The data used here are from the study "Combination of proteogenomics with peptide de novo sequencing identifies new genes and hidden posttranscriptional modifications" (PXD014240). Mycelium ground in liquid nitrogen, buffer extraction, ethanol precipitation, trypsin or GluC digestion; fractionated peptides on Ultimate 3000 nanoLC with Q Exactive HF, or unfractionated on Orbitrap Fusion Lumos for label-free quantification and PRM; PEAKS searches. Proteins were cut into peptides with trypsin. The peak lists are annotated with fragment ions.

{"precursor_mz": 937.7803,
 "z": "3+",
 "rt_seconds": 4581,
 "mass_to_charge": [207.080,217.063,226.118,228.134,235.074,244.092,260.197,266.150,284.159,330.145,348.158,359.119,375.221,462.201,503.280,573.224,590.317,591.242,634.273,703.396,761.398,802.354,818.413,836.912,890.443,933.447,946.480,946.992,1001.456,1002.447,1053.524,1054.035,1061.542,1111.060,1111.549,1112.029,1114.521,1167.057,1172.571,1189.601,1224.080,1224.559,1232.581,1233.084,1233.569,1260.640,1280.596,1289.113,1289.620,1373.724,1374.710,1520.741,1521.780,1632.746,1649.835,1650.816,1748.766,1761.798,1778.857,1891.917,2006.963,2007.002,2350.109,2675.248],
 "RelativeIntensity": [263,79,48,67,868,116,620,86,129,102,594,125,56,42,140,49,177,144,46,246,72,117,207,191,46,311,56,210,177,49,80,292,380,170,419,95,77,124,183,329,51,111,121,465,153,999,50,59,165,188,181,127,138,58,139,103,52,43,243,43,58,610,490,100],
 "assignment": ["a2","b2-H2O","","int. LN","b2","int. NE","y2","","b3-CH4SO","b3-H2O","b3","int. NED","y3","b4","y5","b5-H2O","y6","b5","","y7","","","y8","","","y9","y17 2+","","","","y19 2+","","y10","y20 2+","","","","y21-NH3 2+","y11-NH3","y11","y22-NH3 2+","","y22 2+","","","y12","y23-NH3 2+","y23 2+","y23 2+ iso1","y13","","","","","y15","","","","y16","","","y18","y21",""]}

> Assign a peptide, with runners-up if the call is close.
- M[Oxidation]SLNEDVDLEEFIAQKDDLSGADIK - 99%

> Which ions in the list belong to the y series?
y2, y3, y5, y6, y7, y8, y9, y10, y11, y12, y13, y15, y16, y17, y18, y19, y20, y21, y22 and y23.